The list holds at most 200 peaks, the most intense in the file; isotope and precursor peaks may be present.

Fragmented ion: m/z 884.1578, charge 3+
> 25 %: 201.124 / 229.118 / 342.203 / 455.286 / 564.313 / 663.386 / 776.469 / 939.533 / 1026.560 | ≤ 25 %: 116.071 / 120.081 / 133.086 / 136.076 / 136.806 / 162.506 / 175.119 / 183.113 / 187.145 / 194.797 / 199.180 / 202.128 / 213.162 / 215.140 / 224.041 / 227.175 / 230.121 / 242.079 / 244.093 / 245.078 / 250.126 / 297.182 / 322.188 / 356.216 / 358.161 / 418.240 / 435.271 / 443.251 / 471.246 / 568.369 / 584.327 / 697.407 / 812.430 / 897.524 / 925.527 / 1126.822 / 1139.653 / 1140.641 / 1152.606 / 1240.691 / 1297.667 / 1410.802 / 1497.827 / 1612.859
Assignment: DILIIEDIIDSGLTLSYLVELFR
Match probability: 99%
PTMs: none | Formula: C123H200N26O38 | Calculated monoisotopic mass: 2649.4517 Da | Mass error: -0.0 ppm | Explained intensity: 87% | Bond coverage: 19 of 22 | Protein: Hypoxanthine-guanine phosphoribosyltransferase (hprT, P37472) | Protein positions: 94-116 | Measured neutral mass: 2649.452 Da
Assignments:
  120.081 imm(F)
  136.076 imm(Y)
  175.119 y1
  187.145 int LT-CO
  199.180 int IL-CO
  201.124 a2
  202.128 a2 13C
  213.162 int LV
  215.140 int LT
  227.175 int IL
  229.118 b2
  230.121 b2 13C
  245.078 int ED
  322.188 y2
  342.203 b3
  356.216 int IIE
  358.161 int IED
  418.240 y3-NH3
  435.271 y3
  455.286 b4
  471.246 int IIED
  564.313 y4
  568.369 b5
  663.386 y5
  697.407 b6
  776.469 y6
  812.430 b7
  897.524 a8
  925.527 b8
  939.533 y7
  1026.560 y8
  1139.653 y9
  1410.802 y12
  1497.827 y13
  1612.859 y14

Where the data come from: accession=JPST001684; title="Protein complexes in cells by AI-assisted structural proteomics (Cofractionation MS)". Material from Bacillus subtilis subsp. subtilis str. 168 was analysed. The protein sample was treated with trypsin for digestion. Spectra were acquired on Q Exactive.